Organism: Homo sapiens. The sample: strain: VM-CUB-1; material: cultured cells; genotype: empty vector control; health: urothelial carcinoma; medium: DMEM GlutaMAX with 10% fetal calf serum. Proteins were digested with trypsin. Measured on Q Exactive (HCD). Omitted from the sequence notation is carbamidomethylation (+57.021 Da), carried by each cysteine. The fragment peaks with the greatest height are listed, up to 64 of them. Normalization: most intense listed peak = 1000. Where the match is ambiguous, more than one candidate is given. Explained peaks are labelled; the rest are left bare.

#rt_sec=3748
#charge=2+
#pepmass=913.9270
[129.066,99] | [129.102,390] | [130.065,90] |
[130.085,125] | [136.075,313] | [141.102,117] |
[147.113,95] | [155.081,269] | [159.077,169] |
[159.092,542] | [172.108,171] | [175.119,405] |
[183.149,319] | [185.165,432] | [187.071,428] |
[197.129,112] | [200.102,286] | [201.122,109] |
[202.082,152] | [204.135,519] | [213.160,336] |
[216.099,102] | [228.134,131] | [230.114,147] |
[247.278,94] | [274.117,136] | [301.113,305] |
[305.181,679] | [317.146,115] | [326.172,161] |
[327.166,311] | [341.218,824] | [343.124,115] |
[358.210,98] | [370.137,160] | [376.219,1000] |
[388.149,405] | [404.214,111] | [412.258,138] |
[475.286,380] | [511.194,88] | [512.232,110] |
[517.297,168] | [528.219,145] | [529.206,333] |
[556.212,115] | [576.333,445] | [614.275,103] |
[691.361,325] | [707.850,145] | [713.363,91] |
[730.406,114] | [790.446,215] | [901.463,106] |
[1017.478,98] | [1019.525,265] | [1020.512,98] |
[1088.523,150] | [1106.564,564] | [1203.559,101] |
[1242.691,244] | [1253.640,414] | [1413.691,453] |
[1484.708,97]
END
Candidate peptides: no confident match
Observed mass: 1825.839 Da